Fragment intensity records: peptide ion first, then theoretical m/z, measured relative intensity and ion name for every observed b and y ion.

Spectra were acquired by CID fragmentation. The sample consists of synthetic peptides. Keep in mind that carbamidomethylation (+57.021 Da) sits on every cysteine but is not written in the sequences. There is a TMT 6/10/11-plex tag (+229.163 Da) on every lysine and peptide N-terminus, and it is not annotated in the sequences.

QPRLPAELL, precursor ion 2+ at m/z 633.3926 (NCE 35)
- 245.186  4 [y2]
- 358.229  32 [b1]
- 362.737  3 [b4^2]
- 411.263  8 [b5^2]
- 446.782  12 [b6^2]
- 455.282  3 [b2]
- 511.303  100 [b7^2]
- 542.318  8 [y5]
- 567.845  55 [b8^2]
- 611.383  14 [b3]
- 655.403  3 [y6]
- 724.467  6 [b4]
- 811.504  2 [y7]
- 892.557  4 [b6]
- 908.556  56 [y8]
- 1021.599  14 [b7]
- 1134.683  3 [b8]

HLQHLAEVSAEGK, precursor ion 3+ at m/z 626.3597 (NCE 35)
- 367.229  2 [b1]
- 373.219  18 [b4^2]
- 376.276  10 [y1]
- 429.761  23 [b5^2]
- 433.297  52 [y2]
- 465.280  18 [b6^2]
- 480.313  2 [b2]
- 529.801  100 [b7^2]
- 562.340  44 [y3]
- 566.824  3 [y9^2]
- 579.335  97 [b8^2]
- 608.372  14 [b3]
- 633.377  24 [y4]
- 635.354  2 [y10^2]
- 658.370  11 [b10^2]
- 720.409  54 [y5]
- 722.891  91 [b11^2]
- 745.431  7 [b4]
- 751.402  11 [b12^2]
- 819.477  13 [y6]
- 858.515  4 [b5]
- 929.552  2 [b6]
- 948.520  7 [y7]
- 1019.557  8 [y8]
- 1058.594  1 [b7]

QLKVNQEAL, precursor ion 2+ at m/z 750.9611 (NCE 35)
- 358.229  6 [b1]
- 464.323  6 [b4^2]
- 471.313  4 [b2]
- 521.345  16 [b5^2]
- 585.374  24 [b6^2]
- 649.895  100 [b7^2]
- 673.352  4 [y6]
- 685.414  77 [b8^2]
- 828.571  6 [b3]
- 927.639  5 [b4]
- 1030.609  6 [y7]
- 1041.682  3 [b5]
- 1143.693  7 [y8]

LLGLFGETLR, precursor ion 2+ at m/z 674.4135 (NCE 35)
- 288.203  5 [y2]
- 343.254  70 [b1]
- 389.251  43 [y3]
- 456.338  55 [b2]
- 513.360  23 [b3]
- 518.293  4 [y4]
- 575.315  19 [y5]
- 626.444  47 [b4]
- 722.383  33 [y6]
- 773.512  43 [b5]
- 830.534  16 [b6]
- 835.467  13 [y7]
- 892.489  86 [y8]
- 959.576  71 [b7]
- 1005.573  100 [y9]
- 1060.624  28 [b8]
- 1173.708  15 [b9]

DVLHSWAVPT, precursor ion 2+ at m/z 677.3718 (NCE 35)
- 217.118  17 [y2]
- 316.187  2 [y3]
- 345.197  1 [b1]
- 391.224  2 [b5^2]
- 444.266  2 [b2]
- 455.743  1 [y8^2]
- 484.264  8 [b6^2]
- 505.277  2 [y9^2]
- 519.782  48 [b7^2]
- 557.350  2 [b3]
- 569.316  100 [b8^2]
- 617.843  6 [b9^2]
- 660.335  3 [y6]
- 694.409  3 [b4]
- 781.441  2 [b5]
- 967.520  1 [b6]
- 1038.557  4 [b7]
- 1137.625  48 [b8]

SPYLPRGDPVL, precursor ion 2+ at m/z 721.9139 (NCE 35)
- 317.202  6 [b1]
- 472.282  3 [b6^2]
- 558.306  100 [b8^2]
- 577.318  2 [b3]
- 656.373  5 [y6]
- 690.402  8 [b4]
- 753.425  2 [y7]
- 1115.605  2 [b8]
- 1126.625  13 [y10]

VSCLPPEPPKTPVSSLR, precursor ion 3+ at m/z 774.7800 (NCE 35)
- 329.239  4 [b1]
- 416.271  2 [b2]
- 462.267  1 [y4]
- 558.851  1 [y8^2]
- 561.336  1 [y5]
- 576.301  10 [b3]
- 607.377  5 [y9^2]
- 655.903  100 [y10^2]
- 658.388  5 [y6]
- 689.385  32 [b4]
- 720.425  6 [y11^2]
- 759.436  11 [y7]
- 782.452  2 [b10^2]
- 786.438  2 [b5]
- 817.477  37 [y13^2]
- 832.976  3 [b11^2]
- 874.019  4 [y14^2]
- 931.036  3 [b13^2]
- 954.035  3 [y15^2]
- 974.553  3 [b14^2]
- 997.551  15 [y16^2]
- 1012.534  42 [b7]
- 1018.069  1 [b15^2]
- 1074.611  9 [b16^2]
- 1213.747  3 [y9]
- 1310.799  7 [y10]
- 1536.895  2 [y12]
- 1633.948  1 [y13]

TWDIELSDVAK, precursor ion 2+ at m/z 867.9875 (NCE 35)
- 331.218  8 [b1]
- 376.276  20 [y1]
- 447.313  17 [y2]
- 517.297  7 [b2]
- 546.381  55 [y3]
- 632.324  100 [b3]
- 661.408  11 [y4]
- 745.408  17 [b4]
- 748.440  25 [y5]
- 861.524  2 [y6]
- 874.451  26 [b5]
- 987.535  17 [b6]
- 990.567  22 [y7]
- 1074.567  7 [b7]
- 1103.651  64 [y8]
- 1189.594  46 [b8]
- 1218.678  12 [y9]
- 1288.662  11 [b9]
- 1359.699  10 [b10]
- 1404.757  11 [y10]

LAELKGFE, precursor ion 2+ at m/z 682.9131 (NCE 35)
- 343.254  47 [b1]
- 414.291  28 [b2]
- 476.271  1 [y6^2]
- 507.342  100 [b5^2]
- 535.852  45 [b6^2]
- 543.334  69 [b3]
- 609.387  79 [b7^2]
- 656.418  27 [b4]
- 709.408  37 [y4]
- 822.492  66 [y5]
- 951.535  35 [y6]
- 1013.676  1 [b5]
- 1022.572  92 [y7]

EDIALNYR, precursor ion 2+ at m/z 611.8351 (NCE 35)
- 175.119  4 [y1]
- 338.182  3 [y2]
- 359.213  11 [b1]
- 375.219  1 [y6^2]
- 452.225  5 [y3]
- 474.240  100 [b2]
- 565.309  5 [y4]
- 587.324  18 [b3]
- 636.346  15 [y5]
- 658.361  36 [b4]
- 749.430  98 [y6]
- 771.445  32 [b5]
- 864.457  19 [y7]
- 885.488  38 [b6]
- 1048.551  16 [b7]

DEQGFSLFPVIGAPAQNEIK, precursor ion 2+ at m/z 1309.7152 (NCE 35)
- 376.276  2 [y1]
- 474.240  3 [b2]
- 489.360  4 [y2]
- 602.298  6 [b3]
- 618.402  2 [y3]
- 659.320  5 [b4]
- 732.445  6 [y4]
- 806.388  15 [b5]
- 806.967  2 [y13^2]
- 860.504  3 [y5]
- 893.420  17 [b6]
- 931.541  2 [y6]
- 1006.504  36 [b7]
- 1028.594  60 [y7]
- 1099.631  9 [y8]
- 1137.620  1 [y19^2]
- 1153.573  100 [b8]
- 1156.652  55 [y9]
- 1250.625  4 [b9]
- 1269.736  26 [y10]
- 1349.694  20 [b10]
- 1368.805  3 [y11]
- 1462.778  26 [b11]
- 1465.858  80 [y12]
- 1519.799  8 [b12]
- 1590.837  22 [b13]
- 1612.926  21 [y13]
- 1726.010  4 [y14]
- 1758.926  1 [b15]
- 1813.042  7 [y15]
- 1886.985  2 [b16]
- 1960.110  1 [y16]

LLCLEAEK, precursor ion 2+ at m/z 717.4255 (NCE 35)
- 343.254  67 [b1]
- 376.276  70 [y1]
- 456.338  61 [b2]
- 489.760  2 [y6^2]
- 505.318  24 [y2]
- 576.355  85 [y3]
- 616.369  54 [b3]
- 705.398  40 [y4]
- 729.453  22 [b4]
- 818.482  48 [y5]
- 858.496  87 [b5]
- 929.533  32 [b6]
- 978.513  93 [y6]
- 1058.575  56 [b7]
- 1091.597  100 [y7]

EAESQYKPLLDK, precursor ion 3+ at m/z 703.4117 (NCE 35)
- 359.213  10 [b1]
- 376.276  44 [y1]
- 430.250  5 [b2]
- 491.303  8 [y2]
- 559.292  15 [b3]
- 586.394  11 [y6^2]
- 604.387  11 [y3]
- 646.325  5 [b4]
- 647.856  100 [b7^2]
- 667.926  13 [y7^2]
- 696.382  1 [b8^2]
- 717.471  3 [y4]
- 731.955  6 [y8^2]
- 752.924  16 [b9^2]
- 774.383  11 [b5]
- 775.471  21 [y9^2]
- 809.466  11 [b10^2]
- 814.524  63 [y5]
- 839.993  4 [y10^2]
- 866.980  83 [b11^2]
- 875.511  24 [y11^2]
- 937.446  9 [b6]
- 1171.781  2 [y6]
- 1294.704  3 [b7]

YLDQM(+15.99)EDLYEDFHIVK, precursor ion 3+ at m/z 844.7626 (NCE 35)
- 363.247  14 [y4^2]
- 376.276  57 [y1]
- 393.234  5 [b1]
- 436.781  19 [y5^2]
- 475.344  100 [y2]
- 494.295  5 [y6^2]
- 506.318  5 [b2]
- 558.816  5 [y7^2]
- 588.428  67 [y3]
- 621.345  33 [b3]
- 640.348  48 [y8^2]
- 696.890  29 [y9^2]
- 725.487  38 [y4]
- 749.403  10 [b4]
- 754.403  10 [y10^2]
- 818.925  14 [y11^2]
- 872.556  19 [y5]
- 896.439  5 [b5]
- 956.472  14 [y13^2]
- 972.930  90 [b13^2]
- 987.582  10 [y6]
- 1013.985  10 [y14^2]
- 1025.481  5 [b6]
- 1029.472  67 [b14^2]
- 1070.527  10 [y15^2]
- 1079.006  38 [b15^2]
- 1116.625  19 [y7]
- 1140.508  29 [b7]
- 1253.592  19 [b8]
- 1279.688  5 [y8]
- 1416.655  10 [b9]
- 1660.725  10 [b11]
- 1807.793  14 [b12]